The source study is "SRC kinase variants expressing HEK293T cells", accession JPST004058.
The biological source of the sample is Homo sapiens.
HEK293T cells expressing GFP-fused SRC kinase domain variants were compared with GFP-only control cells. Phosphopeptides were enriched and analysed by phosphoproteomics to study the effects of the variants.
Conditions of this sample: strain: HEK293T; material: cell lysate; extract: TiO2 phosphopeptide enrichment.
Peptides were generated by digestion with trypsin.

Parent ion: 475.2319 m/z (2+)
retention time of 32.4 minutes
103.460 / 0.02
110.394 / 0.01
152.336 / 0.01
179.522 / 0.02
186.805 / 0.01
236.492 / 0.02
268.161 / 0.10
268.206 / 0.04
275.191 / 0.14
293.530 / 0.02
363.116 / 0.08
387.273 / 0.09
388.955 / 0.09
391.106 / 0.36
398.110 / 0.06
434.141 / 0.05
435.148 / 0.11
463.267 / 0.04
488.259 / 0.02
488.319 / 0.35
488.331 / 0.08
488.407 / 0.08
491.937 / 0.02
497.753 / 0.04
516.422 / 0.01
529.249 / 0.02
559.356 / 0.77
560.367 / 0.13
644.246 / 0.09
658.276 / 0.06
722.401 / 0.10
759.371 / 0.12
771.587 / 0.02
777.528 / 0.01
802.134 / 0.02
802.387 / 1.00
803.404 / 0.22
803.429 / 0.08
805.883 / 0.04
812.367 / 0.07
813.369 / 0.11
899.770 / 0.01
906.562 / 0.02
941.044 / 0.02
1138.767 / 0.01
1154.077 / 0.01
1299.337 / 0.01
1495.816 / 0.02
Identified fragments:
387.273: y3+
488.319: y4+
559.356: y5+
802.387: y6+
391.106: b2+
Suggested sequence: FY[+79.9663]ATLVR
Confidence in the match: 99%
Other possibilities: nothing close
Modified residues: phosphorylation on Y2
Formula: C42H65N10O13P
Theoretical neutral mass: 948.4470 Da
Error: +2.3 ppm
Matched intensity: 53%
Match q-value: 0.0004
Source protein: AT-rich interactive domain-containing protein 1B (ARID1B, Q8NFD5)
Species: Homo sapiens
Measured neutral mass: 948.449 Da
Order not shown by the fragments: L5-R7